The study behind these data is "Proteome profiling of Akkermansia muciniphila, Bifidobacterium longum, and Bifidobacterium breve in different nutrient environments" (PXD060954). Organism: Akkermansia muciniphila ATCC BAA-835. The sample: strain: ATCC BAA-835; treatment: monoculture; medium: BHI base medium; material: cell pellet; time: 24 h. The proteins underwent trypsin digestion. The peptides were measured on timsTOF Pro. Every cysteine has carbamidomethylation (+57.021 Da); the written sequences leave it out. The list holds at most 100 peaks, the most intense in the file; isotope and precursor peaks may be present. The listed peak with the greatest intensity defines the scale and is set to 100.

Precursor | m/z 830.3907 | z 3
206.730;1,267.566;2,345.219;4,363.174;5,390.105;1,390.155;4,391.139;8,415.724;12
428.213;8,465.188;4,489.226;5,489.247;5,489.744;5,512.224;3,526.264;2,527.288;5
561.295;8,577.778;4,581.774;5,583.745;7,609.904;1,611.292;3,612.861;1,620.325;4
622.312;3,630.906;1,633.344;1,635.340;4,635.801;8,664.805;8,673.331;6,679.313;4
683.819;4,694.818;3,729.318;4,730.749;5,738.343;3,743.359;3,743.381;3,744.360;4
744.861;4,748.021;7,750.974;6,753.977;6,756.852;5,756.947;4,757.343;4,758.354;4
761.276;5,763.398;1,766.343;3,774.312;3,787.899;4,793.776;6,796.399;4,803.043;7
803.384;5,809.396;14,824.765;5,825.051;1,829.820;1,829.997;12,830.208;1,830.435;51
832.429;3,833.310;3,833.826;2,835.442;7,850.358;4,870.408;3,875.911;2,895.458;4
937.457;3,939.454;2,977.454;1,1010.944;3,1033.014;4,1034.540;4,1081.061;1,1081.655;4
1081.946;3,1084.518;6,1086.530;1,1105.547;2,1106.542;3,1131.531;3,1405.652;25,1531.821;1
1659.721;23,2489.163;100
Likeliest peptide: TWQHSSPLFWGGQM(ox)PTASELGR
Chance of being right: 90%
Modifications: oxidation on M14
Precursor error: -3.7 ppm
Matched intensity: 40%
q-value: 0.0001
Observed mass: 2488.150 Da
Residues the ladder does not order: T1-L8, P15-A17, S18-E19, L20-R22
Assignments: 345.219 = y3; 415.724 = y8++; 489.247 = y9++; 489.744 = y9++ isotope; 561.295 = y5; 581.774 = y11++; 635.801 = b10++; 683.819 = b12-H2O++; 694.818 = y13-NH3++; 756.852 = b13++; 937.457 = b8; 977.454 = y9; 1084.518 = b9; 1105.547 = y10; 1405.652 = y13; 1659.721 = b14; 2489.163 = p